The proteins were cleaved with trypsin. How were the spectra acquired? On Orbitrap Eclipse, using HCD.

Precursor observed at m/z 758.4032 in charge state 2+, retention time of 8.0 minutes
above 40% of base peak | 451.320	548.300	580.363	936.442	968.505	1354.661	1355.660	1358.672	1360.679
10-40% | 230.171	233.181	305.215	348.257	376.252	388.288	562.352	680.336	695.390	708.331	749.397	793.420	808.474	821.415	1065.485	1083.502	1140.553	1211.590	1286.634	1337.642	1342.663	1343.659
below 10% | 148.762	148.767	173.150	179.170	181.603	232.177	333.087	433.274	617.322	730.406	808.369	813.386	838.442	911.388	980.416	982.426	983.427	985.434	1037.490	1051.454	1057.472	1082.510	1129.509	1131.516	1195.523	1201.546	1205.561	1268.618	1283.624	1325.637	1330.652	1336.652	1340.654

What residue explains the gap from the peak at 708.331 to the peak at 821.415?
With a residue mass of 113.084, leucine or isoleucine (L/I) matches the gap of 113.084.

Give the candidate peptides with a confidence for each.
[+304.2071]-AGDC[+57.0215]LDEK[+304.2071] [0.99]

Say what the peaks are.
451.32: y1 +K[+304.2071], 580.36: y2 +E, 695.39: y3 +D, 808.47: y4 +L, 968.51: y5 +C[+57.0215], 1140.55: y7 +GD, 376.25: b1 +[+304.2071]-A, 433.27: b2 +G, 548.30: b3 +D, 708.33: b4 +C[+57.0215], 821.42: b5 +L, 936.44: b6 +D, 1065.49: b7 +E, 562.35: y2-H2O, 348.26: a1, 680.34: a4, 793.42: a5, 1037.49: a7, 749.40: p-H2O²⁺, 333.09: int(GDC[+57.0215]), 305.22: cleaved tag

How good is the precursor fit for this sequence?
Using the theoretical m/z of 758.4021, one obtains an error of +1.5 ppm.